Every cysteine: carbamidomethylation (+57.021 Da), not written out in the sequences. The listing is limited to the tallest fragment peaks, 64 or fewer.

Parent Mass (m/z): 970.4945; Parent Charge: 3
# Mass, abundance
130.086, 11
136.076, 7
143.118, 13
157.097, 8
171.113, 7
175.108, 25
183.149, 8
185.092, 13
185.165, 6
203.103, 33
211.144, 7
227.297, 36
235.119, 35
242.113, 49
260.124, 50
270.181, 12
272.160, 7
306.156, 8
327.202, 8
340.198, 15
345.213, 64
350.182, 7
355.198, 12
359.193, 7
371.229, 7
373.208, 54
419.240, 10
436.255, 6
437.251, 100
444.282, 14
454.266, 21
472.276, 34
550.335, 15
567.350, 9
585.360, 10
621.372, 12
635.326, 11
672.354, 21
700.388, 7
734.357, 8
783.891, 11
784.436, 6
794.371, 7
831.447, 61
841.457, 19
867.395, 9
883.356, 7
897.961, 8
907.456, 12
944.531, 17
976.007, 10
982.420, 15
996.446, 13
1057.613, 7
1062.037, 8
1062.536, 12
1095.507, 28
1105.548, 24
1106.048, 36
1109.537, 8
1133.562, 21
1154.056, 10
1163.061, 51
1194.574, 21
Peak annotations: 340.198 [y3], 437.251 [y4], 550.335 [y5], 621.372 [y6], 784.436 [y7], 841.457 [y8], 1133.562 [y10], 672.354 [y12^2+], 897.961 [y16^2+], 976.007 [y18^2+], 1062.037 [y20^2+], 1105.548 [y21^2+], 1163.061 [y22^2+], 203.103 [b2], 260.124 [b3], 373.208 [b4], 472.276 [b5], 585.360 [b6], 700.388 [b7], 734.357 [b15^2+], 783.891 [b16^2+], 419.240 [y4-H2O], 1154.056 [y22-H2O^2+], 185.092 [b2-H2O], 242.113 [b3-H2O], 355.198 [b4-H2O], 454.266 [b5-H2O], 567.350 [b6-H2O], 175.108 [a2], 345.213 [a4], 444.282 [a5], 143.118 [internal GI-CO], 157.097 [internal GV], 171.113 [internal GI], 183.149 [internal PI-CO], 211.144 [internal PI], 235.119 [internal PH], 270.181 [internal GIV], 272.160 [internal TGI], 306.156 [internal PHA], 371.229 [internal TGIV], 136.076 [Y immonium], 1062.536 [y20^2+ 13C], 1106.048 [y21^2+ 13C]
Peptide: TTGIVLDSGDGVTHNVPIYEGYALPHAI
Match confidence: 99%
Runners-up: nothing close
Modified residues: none | Calculated monoisotopic mass: 2908.4607 Da | Backbone bonds with an ion: 18 of 27 | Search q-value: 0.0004 | Precursor neutral mass: 2908.462 Da

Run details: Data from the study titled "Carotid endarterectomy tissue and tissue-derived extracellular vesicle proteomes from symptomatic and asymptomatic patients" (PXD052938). Sampled organism(s): Homo sapiens. Peptides were produced with trypsin as the protease. Measured on Orbitrap Exploris 480 (HCD).